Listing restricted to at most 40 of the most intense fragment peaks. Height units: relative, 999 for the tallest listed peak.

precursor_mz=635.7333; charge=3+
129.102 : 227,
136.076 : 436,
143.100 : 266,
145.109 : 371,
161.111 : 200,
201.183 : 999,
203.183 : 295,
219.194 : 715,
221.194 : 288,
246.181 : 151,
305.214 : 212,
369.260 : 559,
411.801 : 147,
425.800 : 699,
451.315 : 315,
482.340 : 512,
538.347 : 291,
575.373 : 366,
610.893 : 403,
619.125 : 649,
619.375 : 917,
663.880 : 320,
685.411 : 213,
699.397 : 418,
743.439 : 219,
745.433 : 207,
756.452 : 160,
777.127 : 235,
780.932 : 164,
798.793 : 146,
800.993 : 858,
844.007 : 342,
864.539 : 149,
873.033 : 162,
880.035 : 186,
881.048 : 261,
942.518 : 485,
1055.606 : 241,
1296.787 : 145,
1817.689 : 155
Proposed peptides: {"[iTRAQ8plex]-K[iTRAQ8plex]IIGEAFSK[iTRAQ8plex]": "99%"}
Error: -4.3 ppm
Share of listed intensity explained: 32%
Backbone bonds with an ion: 7 of 8
Measured neutral mass: 1904.178 Da
Stretches of unproven order: G4-E5
Ions assigned:
129.102 : 227 ?,
136.076 : 436 ?,
143.100 : 266 ?,
145.109 : 371 ?,
161.111 : 200 ?,
201.183 : 999 ?,
203.183 : 295 ?,
219.194 : 715 ?,
221.194 : 288 ?,
246.181 : 151 ?,
305.214 : 212 cleaved tag,
369.260 : 559 b1 2+,
411.801 : 147 ?,
425.800 : 699 b2 2+,
451.315 : 315 y1,
482.340 : 512 b3 2+,
538.347 : 291 y2,
575.373 : 366 b5 2+,
610.893 : 403 b6 2+,
619.125 : 649 ?,
619.375 : 917 ?,
663.880 : 320 ?,
685.411 : 213 y3,
699.397 : 418 ?,
743.439 : 219 ?,
745.433 : 207 ?,
756.452 : 160 y4,
777.127 : 235 ?,
780.932 : 164 ?,
798.793 : 146 ?,
800.993 : 858 ?,
844.007 : 342 ?,
864.539 : 149 ?,
873.033 : 162 ?,
880.035 : 186 ?,
881.048 : 261 ?,
942.518 : 485 y6,
1055.606 : 241 y7,
1296.787 : 145 ?,
1817.689 : 155 ?

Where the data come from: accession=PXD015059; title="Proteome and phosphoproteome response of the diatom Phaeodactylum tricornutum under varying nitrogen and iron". The sample was taken from Phaeodactylum tricornutum. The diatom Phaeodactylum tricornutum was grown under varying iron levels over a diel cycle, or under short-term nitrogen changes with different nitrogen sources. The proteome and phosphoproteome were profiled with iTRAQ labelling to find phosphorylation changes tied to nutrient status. Sample conditions: material: cells; fraction: fraction 4. Data acquired on LTQ Orbitrap Velos.